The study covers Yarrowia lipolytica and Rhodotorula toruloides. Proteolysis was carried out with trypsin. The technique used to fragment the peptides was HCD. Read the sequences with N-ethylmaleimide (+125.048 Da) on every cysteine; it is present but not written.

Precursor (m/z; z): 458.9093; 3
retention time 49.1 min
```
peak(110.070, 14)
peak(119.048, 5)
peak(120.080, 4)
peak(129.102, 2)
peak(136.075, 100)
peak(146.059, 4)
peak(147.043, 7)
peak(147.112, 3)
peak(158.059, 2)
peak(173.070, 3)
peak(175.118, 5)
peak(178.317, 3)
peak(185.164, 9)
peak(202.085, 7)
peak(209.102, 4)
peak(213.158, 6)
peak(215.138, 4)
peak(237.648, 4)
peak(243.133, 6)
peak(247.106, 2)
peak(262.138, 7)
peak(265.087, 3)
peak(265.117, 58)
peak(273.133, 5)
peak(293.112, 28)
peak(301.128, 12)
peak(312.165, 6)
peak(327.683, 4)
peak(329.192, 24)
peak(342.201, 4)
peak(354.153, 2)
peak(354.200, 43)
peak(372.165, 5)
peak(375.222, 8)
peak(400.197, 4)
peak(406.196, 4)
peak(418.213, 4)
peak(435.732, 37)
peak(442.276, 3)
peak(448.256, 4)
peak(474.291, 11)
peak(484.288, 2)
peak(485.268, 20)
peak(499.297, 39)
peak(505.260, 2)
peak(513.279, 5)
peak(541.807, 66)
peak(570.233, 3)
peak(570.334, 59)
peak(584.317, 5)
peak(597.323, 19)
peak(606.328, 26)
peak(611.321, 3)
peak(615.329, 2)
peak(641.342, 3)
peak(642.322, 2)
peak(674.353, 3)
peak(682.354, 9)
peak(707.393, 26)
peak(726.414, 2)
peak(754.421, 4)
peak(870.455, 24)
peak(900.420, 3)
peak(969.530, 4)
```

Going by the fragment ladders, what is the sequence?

Precursor m/z 458.9093, charge 3+, neutral mass 1373.706 Da.

y ions in order from the C-terminus, measured from water plus a proton (19.018):
y1 175.118: +156.100 = R
y3 329.192: +154.074 = a gap that may be G + P (this step gives no order)
y4 442.276: +113.084 = L/I
y5 499.297: +57.021 = G
y6 570.334: +71.037 = A
y7 707.393: +137.059 = H
y8 870.455: +163.062 = Y
y9 969.530: +99.075 = V
From the final y ion to the full peptide (MH+): 405.18 = a gap, left open

b ladder (N-terminus first), start = proton (1.007):
b2 293.112: +292.105 = a gap that may be E + Y (this step gives no order)
b3 406.196: +113.084 = L/I
b4 505.260: +99.064 = V

From these steps alone: <gap 292.105>LVYHAGL<gap 154.074>R. L stands for leucine or isoleucine, which have the same mass.

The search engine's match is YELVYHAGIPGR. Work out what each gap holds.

The gap of 292.105 is YE, calculated 292.106.
The gap of 154.074 is PG, calculated 154.074.
Whole peptide: calculated 1373.709 Da, measured 1373.706.

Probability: 99%
Matched peaks: 110.07 (imm H), 136.08 (imm Y), 175.12 (y1), 185.16 (int(LV-CO)), 209.10 (int(HA)), 213.16 (int(LV)), 215.14 (int(EL-CO)), 243.13 (int(EL)), 265.12 (a2), 273.13 (int(YH-CO)), 293.11 (b2), 301.13 (int(YH)), 312.17 (y3-NH3), 329.19 (y3), 342.20 (int(ELV)), 354.20 (y7^2+), 372.17 (int(YHA)), 400.20 (int(VYH)), 406.20 (b3), 435.73 (y8^2+), 442.28 (y4), 485.27 (y9^2+), 499.30 (y5), 505.26 (b4), 513.28 (int(LVYH)), 541.81 (y10^2+), 570.33 (y6), 597.32 (y11-H2O^2+), 606.33 (y11^2+), 707.39 (y7), 870.46 (y8), 969.53 (y9)